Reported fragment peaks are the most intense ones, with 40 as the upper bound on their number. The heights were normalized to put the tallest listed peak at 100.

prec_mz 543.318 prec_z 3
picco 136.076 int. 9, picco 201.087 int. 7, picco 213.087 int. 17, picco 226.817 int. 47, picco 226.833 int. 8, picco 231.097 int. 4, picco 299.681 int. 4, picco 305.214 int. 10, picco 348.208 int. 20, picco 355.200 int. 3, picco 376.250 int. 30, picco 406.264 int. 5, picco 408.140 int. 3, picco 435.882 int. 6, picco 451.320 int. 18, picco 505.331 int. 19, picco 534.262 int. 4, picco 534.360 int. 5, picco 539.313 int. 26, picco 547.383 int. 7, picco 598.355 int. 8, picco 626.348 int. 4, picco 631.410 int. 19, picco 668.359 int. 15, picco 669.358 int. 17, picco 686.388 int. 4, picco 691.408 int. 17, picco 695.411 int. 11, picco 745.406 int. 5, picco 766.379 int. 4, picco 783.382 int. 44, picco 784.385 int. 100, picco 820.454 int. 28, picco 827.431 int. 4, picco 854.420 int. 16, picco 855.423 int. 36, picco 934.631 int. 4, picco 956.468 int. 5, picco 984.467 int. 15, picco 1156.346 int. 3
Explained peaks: 451.320 -> y1, 598.355 -> y2, 299.681 -> y2^2, 695.411 -> y3, 348.208 -> y3^2, 406.264 -> b1, 505.331 -> b2, 691.408 -> b3, 820.454 -> b4, 534.360 -> y2-CH4SO, 631.410 -> y3-CH4SO, 305.214 -> tag ion
Putative peptide: [+304.2071]-TVWEIPM[+15.9949]K[+304.2071] (99%)
PTMs: a TMTpro tag on the N-terminus, oxidation on M7 and a TMTpro tag on K8 | Molecular formula: C63[13C]14H124N12[15N]4O19S | Backbone bonds with an ion: 7 of 7 | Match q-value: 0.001 | Measured neutral mass: 1626.932 Da | Residues whose order the peaks leave open: none

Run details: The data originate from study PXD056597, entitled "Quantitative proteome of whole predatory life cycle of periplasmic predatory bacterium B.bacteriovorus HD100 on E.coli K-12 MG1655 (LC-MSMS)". organism=Bdellovibrio bacteriovorus HD100. Conditions of this sample: strain: HD100 and K-12 MG1655; material: cell pellet; genotype: wild type; medium: Ca/HEPES buffer. Proteins were subjected to digestion with trypsin. Instrument for these spectra: Orbitrap Fusion Lumos.